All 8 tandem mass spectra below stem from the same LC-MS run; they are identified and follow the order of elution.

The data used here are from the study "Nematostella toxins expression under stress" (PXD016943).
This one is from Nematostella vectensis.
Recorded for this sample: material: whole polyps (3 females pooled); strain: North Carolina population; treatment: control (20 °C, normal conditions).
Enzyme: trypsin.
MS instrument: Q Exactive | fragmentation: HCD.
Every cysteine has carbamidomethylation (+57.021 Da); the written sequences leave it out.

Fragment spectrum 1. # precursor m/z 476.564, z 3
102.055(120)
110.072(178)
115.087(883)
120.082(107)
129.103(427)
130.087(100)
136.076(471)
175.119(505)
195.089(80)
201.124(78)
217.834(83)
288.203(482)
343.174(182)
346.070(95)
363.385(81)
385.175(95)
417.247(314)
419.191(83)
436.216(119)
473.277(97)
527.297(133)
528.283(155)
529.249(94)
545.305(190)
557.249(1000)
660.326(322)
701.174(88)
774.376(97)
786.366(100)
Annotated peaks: 557.25 = b6+, 175.12 = y1+, 288.20 = y2+, 136.08 = immonium Y, 660.33 = y5+, 417.25 = y3+, 545.31 = y4+, 110.07 = immonium H, 528.28 = y4-NH3+, 527.30 = y4-H2O+, 102.06 = immonium E, 436.22 = y7++, 774.38 = y6+, 529.25 = a6+, 195.09 = internal GH
Proposed peptides:
  YGHAGAPNDQEIR - 0.99

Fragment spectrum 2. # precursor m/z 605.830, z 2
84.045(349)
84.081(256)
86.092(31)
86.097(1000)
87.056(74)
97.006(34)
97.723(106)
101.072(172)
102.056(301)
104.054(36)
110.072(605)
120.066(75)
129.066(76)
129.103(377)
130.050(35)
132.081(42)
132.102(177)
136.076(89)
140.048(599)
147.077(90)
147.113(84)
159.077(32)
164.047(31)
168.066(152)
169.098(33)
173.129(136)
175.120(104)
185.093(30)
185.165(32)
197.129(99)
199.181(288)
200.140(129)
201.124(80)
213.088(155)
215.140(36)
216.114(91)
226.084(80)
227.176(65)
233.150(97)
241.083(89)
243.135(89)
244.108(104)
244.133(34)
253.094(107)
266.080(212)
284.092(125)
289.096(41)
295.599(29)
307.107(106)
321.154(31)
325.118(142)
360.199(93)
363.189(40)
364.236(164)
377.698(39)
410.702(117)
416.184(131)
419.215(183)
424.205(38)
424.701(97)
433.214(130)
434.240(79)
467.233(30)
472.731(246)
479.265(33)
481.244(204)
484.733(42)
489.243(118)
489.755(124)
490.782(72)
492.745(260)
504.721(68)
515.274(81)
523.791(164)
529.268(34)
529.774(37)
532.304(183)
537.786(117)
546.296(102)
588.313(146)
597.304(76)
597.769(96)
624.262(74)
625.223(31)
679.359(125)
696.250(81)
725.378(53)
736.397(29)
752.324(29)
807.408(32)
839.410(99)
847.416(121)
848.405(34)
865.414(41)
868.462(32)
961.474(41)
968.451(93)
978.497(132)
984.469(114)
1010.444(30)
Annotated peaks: 86.10 = immonium L/I, 110.07 = immonium H, 84.05 = immonium E-H2O, 102.06 = y1-H2O+, 199.18 = a2+, 492.75 = y8++, 84.08 = immonium K-NH3, 481.24 = b8-NH3++, 101.07 = immonium Q, 364.24 = b3+, 978.50 = b8+, 489.76 = b8++, 847.42 = y7+, 537.79 = b9-NH3++, 984.47 = y8+, 546.30 = b9++, 233.15 = y2+, 597.30 = parent-NH3++, 120.07 = y1+, 87.06 = immonium N, 227.18 = b2+, 961.47 = b8-NH3+, 424.21 = y7++, 215.14 = y2-H2O+, 479.27 = b4+, 736.40 = b6+
Proposed peptides:
  LLHDKENQLT - 0.95

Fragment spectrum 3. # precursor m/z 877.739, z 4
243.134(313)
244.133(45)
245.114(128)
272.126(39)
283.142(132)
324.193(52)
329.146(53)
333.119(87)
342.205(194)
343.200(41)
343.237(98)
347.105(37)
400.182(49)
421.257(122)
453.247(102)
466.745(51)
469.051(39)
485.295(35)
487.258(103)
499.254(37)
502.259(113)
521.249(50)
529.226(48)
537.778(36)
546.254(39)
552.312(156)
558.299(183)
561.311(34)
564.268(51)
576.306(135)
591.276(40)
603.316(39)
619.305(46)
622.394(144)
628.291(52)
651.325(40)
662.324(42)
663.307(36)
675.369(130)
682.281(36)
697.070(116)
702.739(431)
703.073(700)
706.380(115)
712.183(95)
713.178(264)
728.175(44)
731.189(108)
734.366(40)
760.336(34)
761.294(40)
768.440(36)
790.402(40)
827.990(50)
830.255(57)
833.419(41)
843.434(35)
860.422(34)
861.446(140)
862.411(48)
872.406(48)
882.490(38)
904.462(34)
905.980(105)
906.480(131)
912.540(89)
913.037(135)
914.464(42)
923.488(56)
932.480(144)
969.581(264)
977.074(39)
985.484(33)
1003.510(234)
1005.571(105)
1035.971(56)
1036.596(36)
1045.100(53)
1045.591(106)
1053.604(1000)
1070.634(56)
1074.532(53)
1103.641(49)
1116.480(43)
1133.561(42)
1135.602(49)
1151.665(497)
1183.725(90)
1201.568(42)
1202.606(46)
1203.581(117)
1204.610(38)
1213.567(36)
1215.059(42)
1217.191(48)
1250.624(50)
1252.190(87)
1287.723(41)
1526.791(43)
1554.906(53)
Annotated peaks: 1053.60 = y21++, 703.07 = y21+++ M+1, 1151.67 = y23++, 702.74 = y21+++, 243.13 = b2+, 969.58 = y9+, 1003.51 = b10+, 342.21 = b3+, 558.30 = b5-H2O+, 932.48 = b9+, 861.45 = b8+, 576.31 = b5+, 913.04 = y18++ M+1, 283.14 = internal PGQ, 675.37 = b6+, 1203.58 = b12+, 487.26 = b4-H2O+, 453.25 = internal PGQGL, 343.24 = y3+, 1183.73 = y11+, 912.54 = y18++, 1070.63 = y10+, 1045.10 = y21-NH3++, 329.15 = internal DAAA, 1554.91 = y15+, 324.19 = b3-H2O+, 914.46 = b9-H2O+, 790.40 = b7+, 272.13 = internal AAE, 843.43 = b8-H2O+, 485.30 = y9++
Proposed peptides:
  ELVYAVDAAAAEPVPGQGLVNGSLLTPSGKKEPVK selected as M+3 - 0.98

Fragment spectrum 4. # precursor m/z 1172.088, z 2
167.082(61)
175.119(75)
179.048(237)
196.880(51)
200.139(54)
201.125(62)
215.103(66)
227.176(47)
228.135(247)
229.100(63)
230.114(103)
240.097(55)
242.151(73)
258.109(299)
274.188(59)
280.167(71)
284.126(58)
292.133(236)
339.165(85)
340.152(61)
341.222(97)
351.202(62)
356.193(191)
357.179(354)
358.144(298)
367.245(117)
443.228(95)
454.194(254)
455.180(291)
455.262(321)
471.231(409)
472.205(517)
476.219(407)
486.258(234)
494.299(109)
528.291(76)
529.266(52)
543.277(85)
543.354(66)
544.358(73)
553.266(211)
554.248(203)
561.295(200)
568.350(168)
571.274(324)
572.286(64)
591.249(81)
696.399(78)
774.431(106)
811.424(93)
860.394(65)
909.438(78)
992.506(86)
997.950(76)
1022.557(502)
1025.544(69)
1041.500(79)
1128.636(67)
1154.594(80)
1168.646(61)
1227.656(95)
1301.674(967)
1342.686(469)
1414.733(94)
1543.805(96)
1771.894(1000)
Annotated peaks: 1771.89 = y16+, 1301.67 = y12+, 472.21 = b4+, 471.23 = internal PMEI, 357.18 = b3+, 571.27 = b5+, 258.11 = b2+, 358.14 = internal PME, 455.18 = b4-NH3+, 454.19 = b4-H2O+, 228.14 = internal QV, 553.27 = b5-H2O+, 554.25 = b5-NH3+, 230.11 = a2+, 1543.81 = y14+, 339.17 = b3-H2O+, 543.28 = a5+, 1041.50 = b9+, 175.12 = y1+, 215.10 = internal VD, 229.10 = internal PM, 201.13 = internal VT, 340.15 = b3-NH3+, 274.19 = y2+, 240.10 = b2-H2O+, 200.14 = internal QV-CO
Proposed peptides:
  QEVDVPMEIPSQVTEVSAEVR selected as M+1 - 0.99

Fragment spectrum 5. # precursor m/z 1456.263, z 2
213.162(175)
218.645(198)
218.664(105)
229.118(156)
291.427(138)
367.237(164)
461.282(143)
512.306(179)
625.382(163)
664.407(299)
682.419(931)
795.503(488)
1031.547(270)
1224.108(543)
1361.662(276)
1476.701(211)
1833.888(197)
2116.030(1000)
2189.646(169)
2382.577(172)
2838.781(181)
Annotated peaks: 2116.03 = y20+, 682.42 = b7+, 795.50 = b8+, 664.41 = b7-H2O+, 1361.66 = y13+, 1031.55 = y9+, 1476.70 = y14+, 512.31 = b5+, 213.16 = b2+, 625.38 = b6+, 229.12 = internal ID, 461.28 = y4+
Proposed peptides:
  IVLEGLGIPSLNIDDGTGDIENVDKTGR selected as M+1 - 0.85

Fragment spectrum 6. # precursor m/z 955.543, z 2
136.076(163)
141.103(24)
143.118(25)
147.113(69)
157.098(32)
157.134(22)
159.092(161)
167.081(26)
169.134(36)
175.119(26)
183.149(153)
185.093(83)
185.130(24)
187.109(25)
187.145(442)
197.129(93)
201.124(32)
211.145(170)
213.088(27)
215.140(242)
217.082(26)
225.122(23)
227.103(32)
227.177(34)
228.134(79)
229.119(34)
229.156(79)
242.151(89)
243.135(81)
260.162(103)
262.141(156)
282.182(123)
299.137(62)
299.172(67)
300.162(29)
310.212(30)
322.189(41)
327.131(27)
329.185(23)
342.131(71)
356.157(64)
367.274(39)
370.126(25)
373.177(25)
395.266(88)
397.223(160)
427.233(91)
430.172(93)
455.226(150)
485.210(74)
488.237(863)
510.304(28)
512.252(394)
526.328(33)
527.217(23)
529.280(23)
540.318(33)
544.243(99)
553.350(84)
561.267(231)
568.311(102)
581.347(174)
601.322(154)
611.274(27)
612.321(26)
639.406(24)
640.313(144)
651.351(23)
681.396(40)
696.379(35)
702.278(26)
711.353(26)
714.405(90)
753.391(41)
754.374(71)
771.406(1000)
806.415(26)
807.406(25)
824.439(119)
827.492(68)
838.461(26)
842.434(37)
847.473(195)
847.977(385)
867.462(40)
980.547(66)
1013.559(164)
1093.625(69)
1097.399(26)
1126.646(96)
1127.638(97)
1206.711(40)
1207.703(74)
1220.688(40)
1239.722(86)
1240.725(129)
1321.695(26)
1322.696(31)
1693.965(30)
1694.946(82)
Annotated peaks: 488.24 = y4+, 187.15 = a2+, 847.98 = y17++ M+1, 215.14 = b2+, 847.47 = y17++, 1013.56 = y9+, 262.14 = y2+, 601.32 = y5+, 455.23 = internal PSGGGV, 1240.73 = y11+ M+1, 1126.65 = y10+, 197.13 = b2-H2O+, 714.41 = y6+, 1239.72 = y11+, 342.13 = internal PED, 147.11 = y1+, 827.49 = y7+, 356.16 = internal PSGGG, 299.14 = internal PSGG, 838.46 = y17-H2O++, 373.18 = y3-H2O+, 651.35 = b8-H2O+
Proposed peptides:
  TLPSGGGVLLGEILLPEDK selected as M+2 - 0.99

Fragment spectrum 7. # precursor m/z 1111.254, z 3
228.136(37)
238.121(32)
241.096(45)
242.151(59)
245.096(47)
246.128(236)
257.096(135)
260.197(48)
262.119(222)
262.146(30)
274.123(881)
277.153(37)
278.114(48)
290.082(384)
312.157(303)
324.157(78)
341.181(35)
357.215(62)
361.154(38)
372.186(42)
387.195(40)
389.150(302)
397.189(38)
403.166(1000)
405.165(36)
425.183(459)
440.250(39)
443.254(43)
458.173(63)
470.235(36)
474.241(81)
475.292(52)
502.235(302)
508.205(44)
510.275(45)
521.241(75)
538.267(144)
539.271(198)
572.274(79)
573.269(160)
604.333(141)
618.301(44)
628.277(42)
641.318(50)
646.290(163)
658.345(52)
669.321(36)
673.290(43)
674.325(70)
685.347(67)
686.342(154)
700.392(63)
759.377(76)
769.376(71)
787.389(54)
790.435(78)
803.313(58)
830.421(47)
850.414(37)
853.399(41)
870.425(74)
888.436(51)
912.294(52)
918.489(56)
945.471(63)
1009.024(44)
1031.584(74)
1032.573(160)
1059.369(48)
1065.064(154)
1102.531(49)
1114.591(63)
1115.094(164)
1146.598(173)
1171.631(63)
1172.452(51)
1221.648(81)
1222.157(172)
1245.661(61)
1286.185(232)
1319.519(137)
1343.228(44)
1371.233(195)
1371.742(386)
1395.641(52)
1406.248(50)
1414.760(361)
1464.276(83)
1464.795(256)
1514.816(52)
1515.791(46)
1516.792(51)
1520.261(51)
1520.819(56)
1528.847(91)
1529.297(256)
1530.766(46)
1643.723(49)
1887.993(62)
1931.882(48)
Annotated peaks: 403.17 = b3+, 274.12 = b2+, 1371.74 = y25++ M+1, 290.08 = internal CE, 1414.76 = y26++, 502.24 = b4+, 389.15 = internal CEV, 246.13 = a2+, 1286.19 = y23++, 1371.23 = y25++, 1146.60 = y10+, 1222.16 = y22++ M+1, 1115.09 = y20++ M+1, 646.29 = b6+, 1065.06 = y19++, 604.33 = y5+, 1464.28 = y27++, 474.24 = a4+, 1221.65 = y22++, 790.44 = y7+, 759.38 = b7+, 1031.58 = y9+, 1114.59 = y20++, 357.22 = internal VSGI, 1887.99 = y17+, 1245.66 = y11+, 242.15 = internal LQ, 918.49 = y8+, 475.29 = y4+, 1520.26 = y28-NH3++, 1406.25 = y26-NH3++, 1102.53 = b10+, 260.20 = y2+, 443.25 = internal ETIV, 628.28 = b6-H2O+
Proposed peptides:
  ICEVSGIETIVLQGEEAQKVDLQSVENTLK selected as M+2 - 0.99

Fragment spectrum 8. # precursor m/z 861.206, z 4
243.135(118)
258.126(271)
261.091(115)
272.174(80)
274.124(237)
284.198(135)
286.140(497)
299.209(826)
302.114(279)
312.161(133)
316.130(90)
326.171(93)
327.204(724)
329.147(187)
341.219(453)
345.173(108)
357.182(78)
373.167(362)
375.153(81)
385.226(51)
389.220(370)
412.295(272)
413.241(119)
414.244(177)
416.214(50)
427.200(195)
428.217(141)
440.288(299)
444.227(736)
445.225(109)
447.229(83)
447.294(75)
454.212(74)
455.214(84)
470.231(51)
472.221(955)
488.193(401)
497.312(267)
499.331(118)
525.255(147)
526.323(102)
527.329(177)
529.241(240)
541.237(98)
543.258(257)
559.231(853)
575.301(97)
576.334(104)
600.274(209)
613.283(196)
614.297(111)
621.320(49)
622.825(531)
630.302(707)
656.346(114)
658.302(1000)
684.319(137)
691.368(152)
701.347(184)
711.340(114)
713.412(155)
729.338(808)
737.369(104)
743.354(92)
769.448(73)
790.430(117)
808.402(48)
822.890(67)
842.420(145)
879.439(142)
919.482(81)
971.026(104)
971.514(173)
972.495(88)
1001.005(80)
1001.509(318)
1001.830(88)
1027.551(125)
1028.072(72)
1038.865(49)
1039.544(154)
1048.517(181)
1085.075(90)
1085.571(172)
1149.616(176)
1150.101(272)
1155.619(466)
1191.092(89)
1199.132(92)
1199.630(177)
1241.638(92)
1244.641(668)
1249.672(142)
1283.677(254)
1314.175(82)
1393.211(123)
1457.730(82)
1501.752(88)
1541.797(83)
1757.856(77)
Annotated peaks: 299.21 = a4+, 327.20 = b4+, 1244.64 = y11+, 622.83 = y11++, 440.29 = b5+, 412.30 = a5+, 1048.52 = y9+, 527.33 = b6+, 1199.63 = y21++ M+1, 1149.62 = y20++, 1085.57 = y19++ M+1, 691.37 = y6+, 1249.67 = y22++, 1027.55 = y18++, 1393.21 = y25++, 790.43 = y7+, 971.03 = y17++, 576.33 = y5+, 1199.13 = y21++, 1085.08 = y19++, 1314.18 = y23++, 1457.73 = y26++, 919.48 = y8+, 447.29 = y4+, 1038.87 = y28+++
Proposed peptides:
  GVGIISEGTETVEDIAERLNIPVEEVDETKAK selected as M+1 - 0.98